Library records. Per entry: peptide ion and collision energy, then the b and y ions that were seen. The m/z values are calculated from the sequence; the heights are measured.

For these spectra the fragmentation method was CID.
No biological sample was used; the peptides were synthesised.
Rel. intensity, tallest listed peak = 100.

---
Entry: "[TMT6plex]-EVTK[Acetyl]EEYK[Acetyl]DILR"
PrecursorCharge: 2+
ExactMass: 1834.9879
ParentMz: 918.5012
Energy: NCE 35
productMz: [288.203, 359.213, 401.287, 458.281, 494.263, 516.314, 559.329, 575.795, 639.340, 660.848, 686.420, 718.361, 729.434, 831.445, 849.483, 858.477, 978.525, 987.520, 1107.568, 1150.583, 1277.674, 1320.688, 1378.721, 1435.715, 1477.790, 1548.799, 1661.884]
h: [4, 65, 77, 43, 1, 17, 26, 2, 1, 4, 19, 2, 45, 5, 68, 69, 55, 80, 52, 42, 55, 25, 68, 100, 50, 17, 19]
ion: ["y2", "b1", "y3", "b2", "b6^2+", "y4", "b3", "b7^2+", "y9^2+", "b8^2+", "y5", "b9^2+", "b4", "b11^2+", "y6", "b5", "y7", "b6", "y8", "b7", "y9", "b8", "y10", "b9", "y11", "b10", "b11"]

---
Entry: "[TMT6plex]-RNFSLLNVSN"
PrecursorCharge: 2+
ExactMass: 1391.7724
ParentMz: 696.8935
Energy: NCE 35
productMz: [220.093, 386.271, 424.253, 480.795, 500.314, 537.817, 546.288, 587.351, 630.867, 647.383, 659.372, 734.415, 847.499, 960.583, 1074.626, 1173.694]
h: [2, 1, 3, 7, 1, 100, 1, 33, 48, 20, 3, 2, 6, 10, 9, 5]
ion: ["y2", "b1", "b5^2+", "b6^2+", "b2", "b7^2+", "y5", "b8^2+", "b9^2+", "b3", "y6", "b4", "b5", "b6", "b7", "b8"]

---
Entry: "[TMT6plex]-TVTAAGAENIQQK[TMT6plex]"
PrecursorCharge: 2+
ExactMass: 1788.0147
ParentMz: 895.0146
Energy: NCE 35
productMz: [331.218, 376.276, 430.286, 504.334, 530.303, 531.334, 558.814, 602.371, 629.851, 632.393, 673.408, 730.430, 745.477, 801.467, 859.520, 930.509, 988.562, 1044.552, 1059.600, 1116.621, 1157.636, 1187.658, 1258.695, 1285.695, 1359.743, 1413.754, 1458.811]
h: [21, 19, 29, 22, 5, 37, 5, 56, 2, 36, 67, 34, 19, 33, 46, 36, 38, 34, 26, 100, 31, 75, 48, 24, 56, 19, 21]
ion: ["b1", "y1", "b2", "y2", "y7^2+", "b3", "y8^2+", "b4", "y10^2+", "y3", "b5", "b6", "y4", "b7", "y5", "b8", "y6", "b9", "y7", "y8", "b10", "y9", "y10", "b11", "y11", "b12", "y12"]

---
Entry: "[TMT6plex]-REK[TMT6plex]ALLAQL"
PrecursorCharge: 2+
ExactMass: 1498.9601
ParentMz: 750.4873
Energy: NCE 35
productMz: [386.271, 472.308, 515.314, 528.850, 585.392, 620.911, 684.940, 872.572, 943.609, 985.661, 1056.693, 1114.703, 1169.777, 1240.814]
h: [3, 4, 10, 11, 33, 27, 100, 1, 1, 5, 4, 3, 5, 9]
ion: ["b1", "b4^2+", "b2", "b5^2+", "b6^2+", "b7^2+", "b8^2+", "b3", "b4", "y7", "b5", "y8", "b6", "b7"]

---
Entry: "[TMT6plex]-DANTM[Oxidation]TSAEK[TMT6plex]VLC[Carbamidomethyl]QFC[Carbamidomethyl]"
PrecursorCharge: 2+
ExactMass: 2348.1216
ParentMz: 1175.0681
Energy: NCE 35
productMz: [345.197, 416.234, 530.277, 614.206, 631.325, 692.352, 727.290, 762.392, 778.360, 811.927, 826.359, 859.909, 868.469, 910.433, 948.484, 966.440, 967.455, 1012.513, 1037.477, 1086.047, 1183.616, 1312.659, 1383.696, 1470.728, 1523.778, 1571.776, 1622.846, 1718.811, 1735.930, 1819.859, 1933.902]
h: [11, 2, 5, 8, 8, 2, 9, 7, 5, 25, 3, 6, 14, 3, 18, 20, 4, 55, 8, 100, 10, 10, 12, 6, 6, 8, 15, 3, 7, 2, 2]
ion: ["b1", "b2", "b3", "y4", "b4", "y9^2+", "y5", "b10^2+", "b5", "b11^2+", "y6", "y12^2+", "b12^2+", "y13^2+", "b13^2+", "b7", "y14^2+", "b14^2+", "b8", "b15^2+", "y7", "y8", "y9", "y10", "b10", "y11", "b11", "y12", "b12", "y13", "y14"]

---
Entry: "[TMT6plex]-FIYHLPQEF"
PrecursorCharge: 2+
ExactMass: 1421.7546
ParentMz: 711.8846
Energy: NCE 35
productMz: [395.726, 452.268, 490.323, 500.795, 520.240, 523.769, 564.824, 629.345, 633.324, 653.386, 770.383, 790.445, 903.529]
h: [4, 4, 3, 1, 55, 4, 11, 44, 9, 6, 2, 29, 100]
ion: ["b4^2+", "b5^2+", "b2", "b6^2+", "y4", "y8^2+", "b7^2+", "b8^2+", "y5", "b3", "y6", "b4", "b5"]

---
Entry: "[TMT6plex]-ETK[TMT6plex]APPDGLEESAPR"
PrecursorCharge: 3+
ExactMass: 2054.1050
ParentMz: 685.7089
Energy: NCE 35
productMz: [272.172, 359.213, 409.263, 430.241, 444.781, 460.260, 493.308, 535.759, 541.834, 559.283, 584.286, 599.348, 627.858, 748.922, 798.433, 801.410, 813.443, 817.518, 848.957, 856.959, 858.432, 888.555, 892.478, 941.004, 973.458, 1070.511, 1167.564, 1238.601]
h: [2, 4, 13, 19, 23, 3, 5, 2, 2, 8, 15, 100, 9, 13, 5, 1, 14, 3, 9, 5, 44, 11, 7, 5, 3, 6, 11, 2]
ion: ["y2", "b1", "b3^2+", "y4", "b4^2+", "b2", "b5^2+", "y10^2+", "b6^2+", "y5", "y11^2+", "b7^2+", "b8^2+", "b10^2+", "y13^2+", "y7", "b11^2+", "b3", "y14^2+", "b12^2+", "y8", "b4", "b13^2+", "b14^2+", "y9", "y10", "y11", "y12"]

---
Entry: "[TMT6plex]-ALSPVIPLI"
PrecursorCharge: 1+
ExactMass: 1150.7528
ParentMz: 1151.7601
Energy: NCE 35
productMz: [342.239, 414.291, 501.323, 651.444, 697.445, 810.529, 907.581, 1020.665]
h: [2, 3, 9, 1, 33, 100, 3, 21]
ion: ["y3", "b2", "b3", "y6", "b5", "b6", "b7", "b8"]

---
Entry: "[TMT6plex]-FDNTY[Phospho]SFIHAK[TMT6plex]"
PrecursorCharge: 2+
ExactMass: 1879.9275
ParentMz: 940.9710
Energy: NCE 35
productMz: [376.276, 377.239, 447.313, 492.266, 584.372, 587.797, 606.308, 638.320, 695.342, 697.456, 707.356, 717.818, 752.855, 844.524, 931.556, 950.386, 1037.418, 1174.586, 1184.486, 1275.634, 1297.570, 1389.677, 1434.629, 1504.703, 1505.666]
h: [46, 23, 52, 100, 78, 2, 22, 1, 6, 24, 11, 7, 4, 22, 94, 6, 5, 12, 22, 16, 50, 73, 27, 17, 38]
ion: ["y1", "b1", "y2", "b2", "y3", "y7^2+", "b3", "y8^2+", "y9^2+", "y4", "b4", "b9^2+", "y10^2+", "y5", "y6", "b5", "b6", "y7", "b7", "y8", "b8", "y9", "b9", "y10", "b10"]

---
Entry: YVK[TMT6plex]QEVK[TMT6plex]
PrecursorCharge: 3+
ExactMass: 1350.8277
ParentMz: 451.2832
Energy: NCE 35
productMz: [238.176, 263.139, 310.702, 366.726, 374.731, 376.276, 439.253, 475.344, 488.787, 545.355, 594.889, 604.387, 620.397, 732.445, 748.456]
h: [2, 14, 8, 11, 18, 49, 44, 66, 23, 100, 1, 18, 15, 3, 1]
ion: ["y2^2+", "b2", "b3^2+", "y4^2+", "b4^2+", "y1", "b5^2+", "y2", "b6^2+", "y5^2+", "y6^2+", "y3", "b3", "y4", "b4"]

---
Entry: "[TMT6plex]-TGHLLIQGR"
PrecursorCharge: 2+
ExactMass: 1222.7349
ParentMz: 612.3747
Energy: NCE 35
productMz: [175.119, 232.140, 319.695, 331.218, 350.229, 360.199, 376.237, 388.239, 418.759, 432.779, 447.269, 473.283, 496.808, 525.298, 586.367, 638.382, 699.451, 751.466, 836.510, 864.550, 893.532, 992.609, 1049.630]
h: [9, 7, 67, 25, 2, 24, 68, 22, 13, 19, 4, 33, 53, 100, 53, 71, 54, 99, 43, 71, 75, 18, 32]
ion: ["y1", "y2", "b4^2+", "b1", "y6^2+", "y3", "b5^2+", "b2", "y7^2+", "b6^2+", "y8^2+", "y4", "b7^2+", "b3", "y5", "b4", "y6", "b5", "y7", "b6", "y8", "b7", "b8"]

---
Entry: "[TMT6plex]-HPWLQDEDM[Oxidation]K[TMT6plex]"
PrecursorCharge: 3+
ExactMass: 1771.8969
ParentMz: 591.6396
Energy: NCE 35
productMz: [262.159, 319.673, 325.684, 367.229, 376.276, 382.226, 384.194, 441.707, 446.256, 464.282, 503.769, 505.737, 523.311, 562.279, 568.290, 625.804, 638.338, 650.361, 655.318, 699.321, 703.845, 763.445, 767.381, 882.408, 891.504, 1006.531, 1010.466, 1123.550, 1135.573, 1250.600]
h: [4, 11, 35, 57, 46, 25, 3, 19, 53, 3, 100, 23, 38, 31, 100, 70, 52, 31, 1, 31, 34, 40, 25, 40, 17, 8, 13, 3, 4, 1]
ion: ["y2^2+", "y3^2+", "b3^2+", "b1", "y1", "b4^2+", "y4^2+", "y5^2+", "b5^2+", "b2", "b6^2+", "y6^2+", "y2", "y7^2+", "b7^2+", "b8^2+", "y3", "b3", "y8^2+", "b9^2+", "y9^2+", "b4", "y4", "y5", "b5", "b6", "y6", "y7", "b7", "b8"]

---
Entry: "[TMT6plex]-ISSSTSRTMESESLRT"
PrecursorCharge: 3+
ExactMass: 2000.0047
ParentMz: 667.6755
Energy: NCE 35
productMz: [343.254, 430.286, 474.769, 476.283, 517.318, 525.293, 590.813, 604.350, 605.325, 648.814, 655.335, 692.357, 698.851, 699.338, 705.398, 742.854, 763.372, 786.370, 792.430, 806.888, 821.400, 829.886, 863.430, 952.440, 1053.488]
h: [11, 6, 28, 44, 22, 6, 11, 28, 22, 17, 78, 56, 11, 11, 17, 6, 100, 11, 33, 83, 33, 72, 44, 17, 22]
ion: ["b1", "b2", "b7^2+", "y4", "b3", "b8^2+", "b9^2+", "b4", "y5", "y11^2+", "b10^2+", "y6", "b11^2+", "y12^2+", "b5", "y13^2+", "b12^2+", "y14^2+", "b6", "b13^2+", "y7", "y15^2+", "b14^2+", "y8", "y9"]